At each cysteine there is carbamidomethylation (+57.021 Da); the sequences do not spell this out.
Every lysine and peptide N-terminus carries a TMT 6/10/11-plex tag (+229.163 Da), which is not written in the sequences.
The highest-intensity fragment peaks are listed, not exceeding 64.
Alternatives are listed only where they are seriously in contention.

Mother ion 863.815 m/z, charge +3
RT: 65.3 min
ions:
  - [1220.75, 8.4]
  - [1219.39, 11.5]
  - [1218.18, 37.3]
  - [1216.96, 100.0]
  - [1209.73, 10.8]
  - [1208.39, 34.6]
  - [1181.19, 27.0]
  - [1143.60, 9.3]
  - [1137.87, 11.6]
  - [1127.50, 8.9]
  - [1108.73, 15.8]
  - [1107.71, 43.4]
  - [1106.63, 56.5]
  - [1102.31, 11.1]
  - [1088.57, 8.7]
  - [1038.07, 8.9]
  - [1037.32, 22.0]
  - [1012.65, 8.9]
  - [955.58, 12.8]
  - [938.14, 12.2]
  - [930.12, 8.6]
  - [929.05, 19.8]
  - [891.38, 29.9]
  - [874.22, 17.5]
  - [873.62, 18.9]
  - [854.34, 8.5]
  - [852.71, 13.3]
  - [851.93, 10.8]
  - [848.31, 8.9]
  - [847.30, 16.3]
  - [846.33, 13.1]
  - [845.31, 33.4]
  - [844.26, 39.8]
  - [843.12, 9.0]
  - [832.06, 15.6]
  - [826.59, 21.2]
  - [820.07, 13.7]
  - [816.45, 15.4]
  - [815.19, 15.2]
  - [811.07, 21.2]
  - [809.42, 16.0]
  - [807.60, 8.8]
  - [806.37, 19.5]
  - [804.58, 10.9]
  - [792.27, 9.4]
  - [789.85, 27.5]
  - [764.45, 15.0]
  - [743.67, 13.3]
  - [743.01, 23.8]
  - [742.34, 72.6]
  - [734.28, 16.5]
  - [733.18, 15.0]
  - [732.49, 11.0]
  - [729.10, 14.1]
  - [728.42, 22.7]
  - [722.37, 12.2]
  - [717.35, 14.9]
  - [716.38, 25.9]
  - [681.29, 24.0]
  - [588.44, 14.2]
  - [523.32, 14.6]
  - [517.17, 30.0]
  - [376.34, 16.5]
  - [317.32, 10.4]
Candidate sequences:
1. SAEAQQPANKPAEQSAFK (confidence 0.99)
Formula: C105[13C]12H188N27[15N]3O35; Calculated monoisotopic mass: 2588.4167 Da; Explained intensity: 34%; Backbone bonds with an ion: 13 of 17; From protein: Uncharacterized protein (PAPYR_7645, A0ABQ8UCI9); Taxon: Paratrimastix pyriformis; Measured neutral mass: 2588.423 Da; Residues whose order the peaks leave open: A2-E3, P7-A8, P11-A12, S15-A16
Ion assignments:
m/z 376.34: y1
m/z 523.32: y2
m/z 681.29: y4
m/z 809.42: y5
m/z 1106.63: y8
m/z 732.49: y9++
m/z 873.62: y12++
m/z 1037.32: y15++
m/z 317.32: b1
m/z 517.17: b3
m/z 588.44: b4
m/z 716.38: b5
m/z 844.26: b6
m/z 1012.65: b8
m/z 742.34: b10++
m/z 826.59: b12++
m/z 1088.57: y8-H2O
m/z 717.35: b5 isotope

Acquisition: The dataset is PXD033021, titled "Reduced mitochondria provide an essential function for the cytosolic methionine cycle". The sample was prepared from Paratrimastix pyriformis. Sample conditions: material: cells; tmt channels: differential centrifugation subcellular fractions (LOPIT). Proteolysis: trypsin. MS2 spectra: CID, acquired on Orbitrap Fusion. Fragment tolerance: 0.5 m/z.